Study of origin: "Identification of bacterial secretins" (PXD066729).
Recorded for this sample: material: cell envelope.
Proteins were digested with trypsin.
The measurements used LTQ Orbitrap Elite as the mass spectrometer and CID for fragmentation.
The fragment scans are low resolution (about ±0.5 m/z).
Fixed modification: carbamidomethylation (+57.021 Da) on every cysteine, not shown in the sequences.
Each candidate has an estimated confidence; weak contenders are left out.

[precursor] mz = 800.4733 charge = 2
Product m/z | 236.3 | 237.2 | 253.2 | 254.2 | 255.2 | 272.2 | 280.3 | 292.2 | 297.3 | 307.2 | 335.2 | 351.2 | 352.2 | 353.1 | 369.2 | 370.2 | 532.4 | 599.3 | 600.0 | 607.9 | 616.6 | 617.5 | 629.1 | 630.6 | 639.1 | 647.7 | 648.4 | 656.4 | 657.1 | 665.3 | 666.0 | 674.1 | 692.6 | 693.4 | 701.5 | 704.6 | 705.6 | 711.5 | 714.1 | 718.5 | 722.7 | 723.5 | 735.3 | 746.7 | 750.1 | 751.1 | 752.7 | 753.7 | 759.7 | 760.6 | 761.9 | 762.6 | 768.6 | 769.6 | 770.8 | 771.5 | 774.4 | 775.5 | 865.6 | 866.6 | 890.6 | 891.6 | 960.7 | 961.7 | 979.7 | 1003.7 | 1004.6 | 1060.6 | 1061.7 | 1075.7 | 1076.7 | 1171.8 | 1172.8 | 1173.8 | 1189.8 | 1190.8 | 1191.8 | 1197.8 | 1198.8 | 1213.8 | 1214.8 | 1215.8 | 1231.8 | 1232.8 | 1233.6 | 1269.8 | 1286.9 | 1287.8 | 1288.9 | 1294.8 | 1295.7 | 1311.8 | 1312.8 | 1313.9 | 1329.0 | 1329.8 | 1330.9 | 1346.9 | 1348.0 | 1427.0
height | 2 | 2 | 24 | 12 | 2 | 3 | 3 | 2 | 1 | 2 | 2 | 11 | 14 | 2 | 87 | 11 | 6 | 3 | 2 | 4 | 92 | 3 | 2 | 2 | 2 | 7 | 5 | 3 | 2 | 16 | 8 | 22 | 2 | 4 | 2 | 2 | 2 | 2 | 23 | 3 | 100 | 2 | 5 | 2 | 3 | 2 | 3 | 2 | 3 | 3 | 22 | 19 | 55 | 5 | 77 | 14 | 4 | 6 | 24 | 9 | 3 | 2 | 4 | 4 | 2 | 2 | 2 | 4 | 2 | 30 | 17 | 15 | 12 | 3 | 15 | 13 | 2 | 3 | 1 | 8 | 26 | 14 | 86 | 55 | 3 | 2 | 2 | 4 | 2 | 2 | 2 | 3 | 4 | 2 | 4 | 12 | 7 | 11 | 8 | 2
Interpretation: RPDPIRPGIVLNPR
Conf.: very strong, 99%
Mods: none; Mass error: -3.0 ppm; Cleavages seen: 8 of 13; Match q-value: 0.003
Ion assignments: 722.7: y13++, 616.6: y11++, 369.2: b3, 1231.8: y11, 1232.8: y11 13C, 768.6: y7, 1214.8: b11, 865.6: y8, 674.1: y12++, 352.2: b3-NH3, 1215.8: b11 13C, 1329.8: y12-NH3, 370.2: b3 13C, 1346.9: y12, 351.2: b3-H2O, 866.6: y8 13C, 1348.0: y12 13C, 1213.8: y11-H2O, 1330.9: y12-NH3 13C, 769.6: y7 13C, 693.4: y6-H2O, 1197.8: b11-NH3, 718.5: b6-NH3, 1311.8: b12-NH3, 272.2: y2, 1004.6: y9-NH3, 353.1: b3-NH3 13C, 237.2: b2-NH3, 711.5: y6, 1198.8: b11-NH3 13C